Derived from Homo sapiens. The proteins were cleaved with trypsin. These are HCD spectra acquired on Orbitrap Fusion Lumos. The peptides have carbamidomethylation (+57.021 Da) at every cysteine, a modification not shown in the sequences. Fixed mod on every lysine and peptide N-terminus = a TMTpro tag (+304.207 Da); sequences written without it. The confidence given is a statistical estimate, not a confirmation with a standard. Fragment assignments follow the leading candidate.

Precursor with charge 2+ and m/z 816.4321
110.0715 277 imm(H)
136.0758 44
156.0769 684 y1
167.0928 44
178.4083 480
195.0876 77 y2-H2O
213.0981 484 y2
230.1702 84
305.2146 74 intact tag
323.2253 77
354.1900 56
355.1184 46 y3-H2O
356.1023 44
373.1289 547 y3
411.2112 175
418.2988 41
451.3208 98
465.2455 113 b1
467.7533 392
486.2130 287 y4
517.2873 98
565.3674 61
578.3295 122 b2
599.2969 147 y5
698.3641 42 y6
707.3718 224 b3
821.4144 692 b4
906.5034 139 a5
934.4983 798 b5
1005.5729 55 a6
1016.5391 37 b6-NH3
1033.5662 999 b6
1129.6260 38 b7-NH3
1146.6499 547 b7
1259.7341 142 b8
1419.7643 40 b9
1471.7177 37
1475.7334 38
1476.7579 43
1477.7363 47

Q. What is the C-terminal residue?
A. The residue is histidine (H).

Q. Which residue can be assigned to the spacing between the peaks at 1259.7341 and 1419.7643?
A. A gap of 160.0302 fits cysteine (C) with carbamidomethylation, residue mass 160.0306.

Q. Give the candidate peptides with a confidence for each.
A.
1. CLENLVIICGH	99%

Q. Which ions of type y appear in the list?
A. y1, y2, y3, y4, y5 and y6.

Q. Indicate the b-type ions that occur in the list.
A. b1, b2, b3, b4, b5, b6, b7, b8 and b9.

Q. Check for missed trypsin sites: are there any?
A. No, none.

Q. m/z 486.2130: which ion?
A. m/z 486.2130 is labelled y4, which refers to the last 4 residues (ICGH), charge 1+.